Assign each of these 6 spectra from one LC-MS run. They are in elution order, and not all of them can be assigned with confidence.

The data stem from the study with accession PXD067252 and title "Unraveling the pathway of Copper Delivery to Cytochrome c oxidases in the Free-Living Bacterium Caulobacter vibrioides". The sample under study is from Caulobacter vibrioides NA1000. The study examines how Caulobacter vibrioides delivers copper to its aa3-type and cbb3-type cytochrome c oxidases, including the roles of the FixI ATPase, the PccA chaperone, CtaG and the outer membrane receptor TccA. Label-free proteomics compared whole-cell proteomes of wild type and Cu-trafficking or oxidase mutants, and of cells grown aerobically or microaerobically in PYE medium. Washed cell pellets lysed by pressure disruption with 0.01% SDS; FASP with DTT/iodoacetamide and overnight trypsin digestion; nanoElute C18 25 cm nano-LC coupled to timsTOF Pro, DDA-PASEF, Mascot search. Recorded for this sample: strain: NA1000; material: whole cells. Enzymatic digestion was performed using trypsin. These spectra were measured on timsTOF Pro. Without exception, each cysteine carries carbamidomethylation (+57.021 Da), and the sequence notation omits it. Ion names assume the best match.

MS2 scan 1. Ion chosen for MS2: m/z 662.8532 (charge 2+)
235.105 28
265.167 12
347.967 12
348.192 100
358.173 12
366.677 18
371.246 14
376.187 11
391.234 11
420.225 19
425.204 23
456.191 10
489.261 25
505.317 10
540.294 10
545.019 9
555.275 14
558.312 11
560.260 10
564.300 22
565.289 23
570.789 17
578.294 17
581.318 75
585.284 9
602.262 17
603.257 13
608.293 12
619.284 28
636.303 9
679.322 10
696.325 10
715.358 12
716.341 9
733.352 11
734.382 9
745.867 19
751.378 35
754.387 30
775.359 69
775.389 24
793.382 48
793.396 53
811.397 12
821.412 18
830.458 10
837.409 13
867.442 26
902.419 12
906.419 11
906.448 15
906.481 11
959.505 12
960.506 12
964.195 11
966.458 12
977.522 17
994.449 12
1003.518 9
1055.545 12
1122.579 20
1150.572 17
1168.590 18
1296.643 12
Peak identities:
b3: 348.19
y8²⁺: 489.26
y9²⁺: 570.79
y4: 581.32
int PDSYR: 619.28
y5-NH3: 679.32
y6-H2O: 775.39
y6: 793.40
y7: 906.48
y8-H2O: 959.51
y8-NH3: 960.51
y8: 977.52
y9-H2O: 1122.58
b10: 1150.57
Possible identities:
1) AIYALPDSYRR (confidence 0.99)
Mods: none; Chemical formula: C60H93N17O17; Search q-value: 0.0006

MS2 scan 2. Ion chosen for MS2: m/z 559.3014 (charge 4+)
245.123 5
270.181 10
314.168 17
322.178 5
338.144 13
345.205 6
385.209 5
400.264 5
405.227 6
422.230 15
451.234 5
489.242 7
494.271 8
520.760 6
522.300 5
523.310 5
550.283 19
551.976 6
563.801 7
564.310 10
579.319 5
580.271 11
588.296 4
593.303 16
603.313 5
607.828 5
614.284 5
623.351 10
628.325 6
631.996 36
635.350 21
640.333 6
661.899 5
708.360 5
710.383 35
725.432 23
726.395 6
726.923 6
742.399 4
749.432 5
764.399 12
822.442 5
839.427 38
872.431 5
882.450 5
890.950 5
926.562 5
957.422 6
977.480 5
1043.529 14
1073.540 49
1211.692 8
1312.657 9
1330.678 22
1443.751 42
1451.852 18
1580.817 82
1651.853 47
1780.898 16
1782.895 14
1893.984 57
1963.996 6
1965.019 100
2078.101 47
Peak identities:
y2-NH3: 245.12
b3: 270.18
int ALE: 314.17
int EAH: 338.14
int ALEA: 385.21
y4: 522.30
y5: 623.35
y16³⁺: 632.00
y6: 710.38
y19³⁺: 726.40
y7: 839.43
y15²⁺: 890.95
y9: 1073.54
y11-H2O: 1312.66
y11: 1330.68
y12: 1443.75
y13: 1580.82
y14: 1651.85
y15: 1780.90
y16: 1893.98
y17: 1965.02
y18: 2078.10
Possible identities:
1) GVIALEAHIEKPHESTIFSR (confidence 0.99)
Mods: none; Chemical formula: C100H160N28O30; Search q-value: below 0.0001

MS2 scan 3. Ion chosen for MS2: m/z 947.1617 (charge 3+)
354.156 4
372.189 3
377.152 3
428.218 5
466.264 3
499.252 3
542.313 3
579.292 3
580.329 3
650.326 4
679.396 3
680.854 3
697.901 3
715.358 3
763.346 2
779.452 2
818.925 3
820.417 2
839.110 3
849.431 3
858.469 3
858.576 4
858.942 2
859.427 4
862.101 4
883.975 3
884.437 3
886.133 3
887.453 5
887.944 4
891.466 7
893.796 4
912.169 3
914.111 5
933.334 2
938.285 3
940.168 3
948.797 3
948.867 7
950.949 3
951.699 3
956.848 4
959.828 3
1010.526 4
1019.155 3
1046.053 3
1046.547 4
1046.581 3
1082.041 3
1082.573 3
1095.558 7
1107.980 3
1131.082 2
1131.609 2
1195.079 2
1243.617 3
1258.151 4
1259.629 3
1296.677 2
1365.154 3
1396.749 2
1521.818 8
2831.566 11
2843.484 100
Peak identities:
b6: 579.29
b7: 650.33
y7: 779.45
y15²⁺: 818.93
b9: 820.42
b19-H2O²⁺: 849.43
b10: 891.47
y20²⁺: 1010.53
y21²⁺: 1046.05
y21²⁺ iso1: 1046.55
y23²⁺: 1131.08
y12: 1296.68
y14: 1521.82
Possible identities:
1) AIAAHDAVAAIAAGDKPGDTIMTGLAYVR (confidence 0.90)
Mods: none; Chemical formula: C124H203N35O39S; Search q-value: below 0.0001

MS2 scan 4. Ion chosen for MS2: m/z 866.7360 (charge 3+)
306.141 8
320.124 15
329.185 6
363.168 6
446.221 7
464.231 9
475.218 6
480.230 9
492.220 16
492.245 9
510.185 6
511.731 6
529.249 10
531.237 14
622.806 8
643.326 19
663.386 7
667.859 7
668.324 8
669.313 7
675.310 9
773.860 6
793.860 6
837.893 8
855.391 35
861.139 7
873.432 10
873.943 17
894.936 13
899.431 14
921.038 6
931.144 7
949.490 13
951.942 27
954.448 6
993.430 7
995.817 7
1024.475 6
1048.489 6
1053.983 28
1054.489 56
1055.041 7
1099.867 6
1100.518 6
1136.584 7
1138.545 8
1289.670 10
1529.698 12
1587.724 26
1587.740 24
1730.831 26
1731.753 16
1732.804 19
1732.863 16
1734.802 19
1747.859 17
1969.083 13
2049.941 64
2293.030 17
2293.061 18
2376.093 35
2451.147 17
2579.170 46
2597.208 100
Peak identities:
b3: 306.14
int GFD: 320.12
a4: 464.23
b4: 492.22
y8²⁺: 492.25
b5-H2O: 531.24
y15²⁺: 837.89
y7: 855.39
y17²⁺: 951.94
b9-H2O: 993.43
y19²⁺: 1053.98
y19²⁺ iso1: 1054.49
y14: 1587.74
y18: 2049.94
y20: 2293.06
y21-H2O: 2376.09
y22: 2451.15
Possible identities:
1) FGTWGFDLSGMDTTVKPGEDFYK (confidence 0.90)
Mods: none; Chemical formula: C120H168N26O37S; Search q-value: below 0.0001

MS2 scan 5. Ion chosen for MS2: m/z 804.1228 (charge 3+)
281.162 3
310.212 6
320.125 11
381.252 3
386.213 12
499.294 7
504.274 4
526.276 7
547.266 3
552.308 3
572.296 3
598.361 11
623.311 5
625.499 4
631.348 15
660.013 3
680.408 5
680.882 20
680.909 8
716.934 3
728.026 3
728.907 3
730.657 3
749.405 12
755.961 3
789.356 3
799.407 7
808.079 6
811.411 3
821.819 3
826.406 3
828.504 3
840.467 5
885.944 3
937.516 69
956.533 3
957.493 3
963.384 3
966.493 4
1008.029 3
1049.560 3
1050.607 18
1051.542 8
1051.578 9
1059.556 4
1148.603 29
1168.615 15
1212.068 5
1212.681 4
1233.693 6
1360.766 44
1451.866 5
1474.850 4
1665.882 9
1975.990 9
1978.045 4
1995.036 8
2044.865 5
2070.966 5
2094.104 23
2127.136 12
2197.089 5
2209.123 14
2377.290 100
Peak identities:
int PLV: 310.21
y3: 386.21
y4: 499.29
b10²⁺: 526.28
int PNGAVL: 552.31
y5: 598.36
b6: 623.31
b12²⁺: 631.35
y13²⁺: 680.41
b13²⁺: 680.88
y13²⁺ iso1: 680.91
y8: 840.47
y9: 937.52
b19²⁺: 956.53
y10: 1050.61
b10: 1051.54
b11: 1148.60
b13: 1360.77
Possible identities:
1) LTAAHEPLFAPLVLPNGAVLPNR (confidence 0.90)
Mods: none; Chemical formula: C112H180N30O29; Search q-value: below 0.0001

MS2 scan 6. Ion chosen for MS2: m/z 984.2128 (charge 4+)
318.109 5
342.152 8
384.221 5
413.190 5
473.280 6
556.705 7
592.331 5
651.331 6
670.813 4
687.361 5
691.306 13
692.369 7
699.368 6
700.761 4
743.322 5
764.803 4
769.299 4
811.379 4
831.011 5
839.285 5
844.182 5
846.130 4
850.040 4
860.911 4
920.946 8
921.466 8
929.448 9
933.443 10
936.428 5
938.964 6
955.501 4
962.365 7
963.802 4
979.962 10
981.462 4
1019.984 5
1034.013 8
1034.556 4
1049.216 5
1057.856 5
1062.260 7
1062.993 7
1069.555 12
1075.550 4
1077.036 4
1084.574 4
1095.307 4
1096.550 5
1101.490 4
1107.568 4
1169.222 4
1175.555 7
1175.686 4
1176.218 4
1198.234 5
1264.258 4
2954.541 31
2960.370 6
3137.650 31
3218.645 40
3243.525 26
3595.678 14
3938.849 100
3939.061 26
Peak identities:
b3: 342.15
b4: 413.19
y10²⁺: 592.33
b6: 691.31
y6: 692.37
precursor-NH3⁴⁺: 979.96
y19²⁺: 1069.56
y32³⁺: 1198.23
y29: 3243.53
Possible identities:
1) FGHAMFMCESAEGEVLAVKPMNCPGHIQIFNVGQK (confidence 0.60)